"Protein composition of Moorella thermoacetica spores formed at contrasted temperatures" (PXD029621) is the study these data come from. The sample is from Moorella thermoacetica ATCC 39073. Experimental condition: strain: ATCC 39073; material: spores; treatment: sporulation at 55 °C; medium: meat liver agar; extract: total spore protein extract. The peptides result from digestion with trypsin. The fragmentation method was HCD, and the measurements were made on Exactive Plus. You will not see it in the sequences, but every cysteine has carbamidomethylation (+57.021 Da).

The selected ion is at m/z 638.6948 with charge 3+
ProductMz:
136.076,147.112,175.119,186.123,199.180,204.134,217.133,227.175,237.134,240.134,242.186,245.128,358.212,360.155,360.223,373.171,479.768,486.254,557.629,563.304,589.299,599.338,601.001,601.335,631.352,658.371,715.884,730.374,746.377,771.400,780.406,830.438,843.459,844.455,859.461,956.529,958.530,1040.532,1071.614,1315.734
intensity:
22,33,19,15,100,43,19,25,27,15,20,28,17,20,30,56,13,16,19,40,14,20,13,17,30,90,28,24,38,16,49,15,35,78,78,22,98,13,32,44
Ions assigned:
147.112,y1 +K
204.134,y2 +G
360.223,y4 +GV
631.352,y6 +RD
746.377,y7 +D
859.461,y8 +L
958.530,y9 +V
479.768,y9^2+
1071.614,y10 +I
1315.734,y12 +PF
658.371,y12^2+
715.884,y13^2+ +D
780.406,y14^2+ +E
844.455,y15^2+ +K
563.304,y15^3+
601.001,y16^3+ +L
227.175,b2 +IL
599.338,b5 +KED
843.459,b7 +PF
186.123,y2-H2O
601.335,y11-NH3^2+
771.400,y14-H2O^2+
199.180,a2
217.133,internal PF-CO
242.186,internal LK
245.128,internal PF
358.212,internal PFI
360.155,internal DPF
373.171,internal KED
486.254,internal LKED
Putative peptide: ILKEDPFIVLDRDGVGK
Conf.: 0.99
PTMs: none
Formula: C87H144N22O26
Theoretical neutral mass: 1913.0622 Da
Matched intensity: 86%
Bonds covered: 13 of 16
Order not fixed by the main ion series: P6-F7, R12-D13, G14-V15